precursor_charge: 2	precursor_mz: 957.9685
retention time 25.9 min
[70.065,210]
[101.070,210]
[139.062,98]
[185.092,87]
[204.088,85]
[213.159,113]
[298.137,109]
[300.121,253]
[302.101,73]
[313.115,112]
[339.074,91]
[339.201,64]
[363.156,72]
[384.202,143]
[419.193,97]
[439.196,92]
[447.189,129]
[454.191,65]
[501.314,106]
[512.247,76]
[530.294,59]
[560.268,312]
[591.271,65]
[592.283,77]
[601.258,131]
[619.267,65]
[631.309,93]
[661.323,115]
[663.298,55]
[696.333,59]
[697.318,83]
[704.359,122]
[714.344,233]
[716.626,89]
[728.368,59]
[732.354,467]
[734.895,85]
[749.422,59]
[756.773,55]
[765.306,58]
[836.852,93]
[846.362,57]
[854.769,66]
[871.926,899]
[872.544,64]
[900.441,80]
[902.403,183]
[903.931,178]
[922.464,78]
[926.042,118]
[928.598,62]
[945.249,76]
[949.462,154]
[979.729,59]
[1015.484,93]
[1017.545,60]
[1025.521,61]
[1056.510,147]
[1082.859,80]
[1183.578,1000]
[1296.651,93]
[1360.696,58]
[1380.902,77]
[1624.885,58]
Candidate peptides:
* ATPSDFLPAISTMASSYR (confidence 0.90)
PTMs: none; Monoisotopic mass: 1913.9193 Da; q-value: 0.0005; From protein: Tektin (TEKT3, F6SM34); Location: 17-34; Protein's organism: Equus caballus
What each peak is: 70.065 imm(P), 185.092 internal PS, 447.189 internal PSDF, 454.191 b5-H2O, 512.247 y4, 560.268 internal PSDFL, 591.271 a6, 592.283 y11^2+, 601.258 b6-H2O, 619.267 b6, 704.359 a7, 714.344 b7-H2O, 732.354 b7, 871.926 y16^2+, 900.441 b9, 902.403 y8, 922.464 y17^2+, 949.462 prec-NH3^2+, 1015.484 y9, 1183.578 y11, 1296.651 y12

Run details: Taxonomy: Equus caballus. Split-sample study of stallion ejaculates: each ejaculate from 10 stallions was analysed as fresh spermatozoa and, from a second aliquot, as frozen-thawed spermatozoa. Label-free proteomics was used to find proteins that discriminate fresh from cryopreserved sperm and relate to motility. Recorded for this sample: material: spermatozoa; method: reversed-phase UHPLC, positive ESI, Q-TOF, auto MS/MS, label-free. Cleaved with trypsin. Method used for fragmentation: CID.